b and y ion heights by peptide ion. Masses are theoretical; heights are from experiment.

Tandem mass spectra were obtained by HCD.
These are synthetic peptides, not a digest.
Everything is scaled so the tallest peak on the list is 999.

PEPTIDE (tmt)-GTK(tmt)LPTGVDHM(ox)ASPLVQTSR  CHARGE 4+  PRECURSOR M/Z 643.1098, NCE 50
1327.799 20 "b9"
1113.703 20 "b7"
958.532 200 "y9"
887.495 140 "y8"
858.581 80 "b4"
800.462 360 "y7"
745.497 90 "b3"
732.932 30 "b10++"
703.410 100 "y6"
664.403 999 "b9++"
606.889 160 "b8++"
590.326 160 "y5"
557.355 490 "b7++"
528.845 230 "b6++"
491.257 130 "y4"
488.957 60 "b10+++"
478.321 30 "b5++"
429.794 559 "b4++"
388.239 70 "b2"
373.252 330 "b3++"
363.199 70 "y3"
287.192 70 "b1"
262.151 80 "y2"
175.119 220 "y1"

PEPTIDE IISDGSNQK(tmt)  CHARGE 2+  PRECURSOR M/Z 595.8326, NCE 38
964.490 999 "y7"
877.458 250 "y6"
762.431 470 "y5"
705.409 230 "y4"
618.377 390 "y3"
504.334 470 "y2"
482.749 40 "y7++"
376.276 789 "y1"
314.207 50 "b3"
227.175 400 "b2"

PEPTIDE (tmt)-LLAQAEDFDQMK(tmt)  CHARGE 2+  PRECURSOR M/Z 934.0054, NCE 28
1232.636 333 "b9"
970.541 666 "b7"
897.470 666 "y5"
655.434 333 "b4"
635.375 999 "y3"
527.375 333 "b3"
456.338 666 "b2"
376.276 333 "y1"
343.254 666 "b1"

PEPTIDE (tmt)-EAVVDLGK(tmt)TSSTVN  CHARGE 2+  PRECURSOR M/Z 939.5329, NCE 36
1519.853 10 "y13"
1448.816 10 "y12"
1349.747 50 "y11"
1270.777 10 "b8"
1250.679 60 "y10"
1135.652 160 "y9"
1022.568 110 "y8"
965.547 40 "y7"
913.519 80 "b7"
873.506 230 "b13++"
856.498 150 "b6"
823.972 430 "b12++"
773.448 330 "b11++"
743.414 999 "b5"
729.932 180 "b10++"
686.416 180 "b9++"
635.892 290 "b8++"
628.387 380 "b4"
608.289 10 "y6"
529.318 929 "b3"
430.250 999 "b2"
359.213 889 "b1"
232.129 40 "y2"
133.061 40 "y1"